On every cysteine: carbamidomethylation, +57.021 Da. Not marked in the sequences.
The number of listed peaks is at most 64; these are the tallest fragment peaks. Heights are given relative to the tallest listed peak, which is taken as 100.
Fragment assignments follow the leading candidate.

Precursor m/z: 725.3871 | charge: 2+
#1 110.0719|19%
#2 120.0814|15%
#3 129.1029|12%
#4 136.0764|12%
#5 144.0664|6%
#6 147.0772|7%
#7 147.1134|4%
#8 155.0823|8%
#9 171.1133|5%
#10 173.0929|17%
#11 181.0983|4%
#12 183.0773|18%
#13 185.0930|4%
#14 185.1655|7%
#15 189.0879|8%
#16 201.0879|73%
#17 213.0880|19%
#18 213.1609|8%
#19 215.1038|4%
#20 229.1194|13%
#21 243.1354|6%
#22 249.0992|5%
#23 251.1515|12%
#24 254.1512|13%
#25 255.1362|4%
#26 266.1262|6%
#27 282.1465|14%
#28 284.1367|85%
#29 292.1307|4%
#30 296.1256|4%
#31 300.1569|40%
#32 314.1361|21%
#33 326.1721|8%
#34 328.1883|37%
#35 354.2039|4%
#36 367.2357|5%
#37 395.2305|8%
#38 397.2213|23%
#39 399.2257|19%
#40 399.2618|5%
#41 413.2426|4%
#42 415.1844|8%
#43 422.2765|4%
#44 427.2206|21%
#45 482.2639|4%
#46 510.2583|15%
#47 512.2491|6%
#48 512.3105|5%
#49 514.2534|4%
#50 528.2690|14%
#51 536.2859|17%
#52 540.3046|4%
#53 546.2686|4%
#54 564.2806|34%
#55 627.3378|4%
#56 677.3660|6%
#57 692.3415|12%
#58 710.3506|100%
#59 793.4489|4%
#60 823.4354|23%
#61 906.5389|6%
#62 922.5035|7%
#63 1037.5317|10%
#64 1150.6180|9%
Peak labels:
* 147.0772 = y1
* 284.1367 = y2
* 397.2213 = y3
* 512.2491 = y4
* 710.3506 = y6
* 823.4354 = y7
* 922.5035 = y8
* 1037.5317 = y9
* 1150.6180 = y10
* 201.0879 = b2
* 300.1569 = b3
* 413.2426 = b4
* 528.2690 = b5
* 627.3378 = b6
* 266.1262 = y2-H2O
* 692.3415 = y6-H2O
* 183.0773 = b2-H2O
* 282.1465 = b3-H2O
* 395.2305 = b4-H2O
* 510.2583 = b5-H2O
* 173.0929 = a2
* 171.1133 = int. AV
* 185.1655 = int. VL-CO
* 213.1609 = int. VL
* 215.1038 = int. DV
* 229.1194 = int. LD
* 251.1515 = int. IH
* 296.1256 = int. PTD-H2O
* 314.1361 = int. PTD
* 328.1883 = int. VLD
* 399.2257 = int. AVLD
* 427.2206 = int. IPTD
* 564.2806 = int. PTDIH
* 110.0719 = H immonium
Candidates, best first:
#1 EAVLDVIPTDIHQ: 99%
Molecular formula: C64H104N16O22
Precursor error: +5.9 ppm
Bond coverage: 10 of 12
Source protein: Fructose-1,6-bisphosphatase 1 (FBP1, P09467)
Residues: 301-313
Observed mass: 1448.760 Da

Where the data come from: Organism: Homo sapiens. The sample: clinical group: histologically normal; time: adult; material: liver; extract: basic reversed-phase peptide fractionation; method: basic reversed-phase fractionation, LTQ Orbitrap Velos; fraction: 01. Frag. method: HCD.